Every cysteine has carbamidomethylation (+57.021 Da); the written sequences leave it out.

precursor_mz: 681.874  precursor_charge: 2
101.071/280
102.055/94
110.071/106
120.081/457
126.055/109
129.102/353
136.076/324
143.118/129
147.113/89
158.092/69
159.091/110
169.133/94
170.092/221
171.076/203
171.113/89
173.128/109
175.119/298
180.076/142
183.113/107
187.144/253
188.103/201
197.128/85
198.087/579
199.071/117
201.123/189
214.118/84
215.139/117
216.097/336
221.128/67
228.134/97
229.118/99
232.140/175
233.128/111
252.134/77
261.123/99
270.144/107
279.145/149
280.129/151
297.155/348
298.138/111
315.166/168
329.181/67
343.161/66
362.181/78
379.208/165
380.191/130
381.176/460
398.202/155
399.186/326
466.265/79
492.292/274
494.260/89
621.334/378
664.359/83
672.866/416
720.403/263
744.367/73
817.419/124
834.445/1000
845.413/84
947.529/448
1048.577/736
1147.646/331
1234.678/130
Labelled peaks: 175.119: y1 +R, 232.140: y2 +G, 379.208: y3 +F, 492.292: y4 +L, 621.334: y5 +E, 720.403: y6 +V, 834.445: y7 +N, 947.529: y8 +I, 1048.577: y9 +T, 1147.646: y10 +V, 1234.678: y11 +S, 216.097: b2 +QS, 315.166: b3 +V, 158.092: y1-NH3, 362.181: y3-NH3, 817.419: y7-NH3, 198.087: b2-H2O, 199.071: b2-NH3, 297.155: b3-H2O, 298.138: b3-NH3, 398.202: b4-H2O, 399.186: b4-NH3, 101.071: a1, 188.103: a2, 672.866: precursor-H2O 2+, 173.128: VT-CO internal, 183.113: VT-H2O internal, 187.144: TI-CO internal, 197.128: TI-H2O internal, 201.123: VT internal, 214.118: NV internal, 215.139: TI internal, 228.134: IN internal, 229.118: VE internal, 329.181: TIN internal, 343.161: NVE internal, 102.055: imm. E, 120.081: imm. F
Plausible peptides:
1) QSVTINVELFGR (prob. 99%)
Theoretical neutral mass: 1361.7303 Da
Share of listed intensity explained: 71%
Bond coverage: 11 of 11
Source protein: Transcription termination/antitermination protein NusG (nusG, C7G6S7)
Protein positions: 146-157
Protein's organism: Roseburia intestinalis
Residues whose order the peaks leave open: none

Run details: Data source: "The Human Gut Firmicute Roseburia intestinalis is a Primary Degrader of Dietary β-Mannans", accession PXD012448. The sample comes from Roseburia intestinalis L1-82. The study asks how the gut Firmicute Roseburia intestinalis degrades dietary β-mannans. Cultures grown on YCFA with glucose or acetylated galactoglucomannan (AcGGM) as sole carbon source were compared by label-free proteomics of gel-fractionated proteins. The sample: strain: L1-82; genome: PRJNA30005; medium: YCFA with 0.5% glucose; time: mid-exponential phase. Proteolysis: trypsin. Fragmentation by HCD; spectra measured on Q Exactive.